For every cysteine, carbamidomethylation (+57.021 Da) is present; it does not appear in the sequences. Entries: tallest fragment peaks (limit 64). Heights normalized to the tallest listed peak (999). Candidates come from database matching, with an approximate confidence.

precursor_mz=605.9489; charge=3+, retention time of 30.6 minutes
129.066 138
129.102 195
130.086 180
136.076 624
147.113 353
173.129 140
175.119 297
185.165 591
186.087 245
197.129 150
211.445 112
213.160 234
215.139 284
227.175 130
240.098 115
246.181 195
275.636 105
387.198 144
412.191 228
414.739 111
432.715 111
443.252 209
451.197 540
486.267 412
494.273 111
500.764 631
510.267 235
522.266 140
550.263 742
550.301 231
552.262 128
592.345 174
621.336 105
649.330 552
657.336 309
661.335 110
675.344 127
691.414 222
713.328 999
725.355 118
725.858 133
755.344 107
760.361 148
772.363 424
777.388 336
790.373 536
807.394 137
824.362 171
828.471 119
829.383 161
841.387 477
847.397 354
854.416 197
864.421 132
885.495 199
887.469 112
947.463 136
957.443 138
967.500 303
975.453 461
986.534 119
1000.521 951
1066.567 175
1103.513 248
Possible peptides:
- EIREFDGQQYVM[+15.9949]ER (confidence 99%)
Calculated mass: 1814.8257 Da
Mass error: -0.5 ppm
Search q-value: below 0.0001
Source protein: CoA transferase subunit A (H16_A1331, Q0KC00)
Taxon: Cupriavidus necator
Marked peaks:
713.328	y5+
550.263	y4+
136.076	immonium Y
649.330	y5-CH4SO+
451.197	y3+
790.373	b6+
841.387	y6+
975.453	b8+
772.363	b6-H2O+
486.267	y4-CH4SO+
847.397	b7+
777.388	y6-CH4SO+
657.336	b5-H2O+
175.119	y1+
215.139	a2+
1103.513	b9+
186.087	int(GQ)
510.267	b4-H2O+
412.191	y6-H2O++
824.362	y6-NH3+
829.383	b7-H2O+
387.198	y3-CH4SO+
957.443	b8-H2O+
947.463	a8+
552.262	b9++
675.344	b5+
275.636	y4++

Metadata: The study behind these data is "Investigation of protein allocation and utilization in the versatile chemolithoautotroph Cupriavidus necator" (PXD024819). The sample was taken from Cupriavidus necator H16. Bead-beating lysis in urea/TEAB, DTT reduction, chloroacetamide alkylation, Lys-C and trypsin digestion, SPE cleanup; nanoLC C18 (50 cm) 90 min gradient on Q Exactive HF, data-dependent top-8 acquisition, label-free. Recorded for this sample: strain: H16 (DSM 428); genome: GCA_000009285.2; material: whole cells; setting: chemostat steady state; medium: minimal medium, ammonium limitation (fructose carbon source); dilution rate: 0.25 per hour. Digestion protease: trypsin. Spectra were recorded on Q Exactive HF using HCD fragmentation.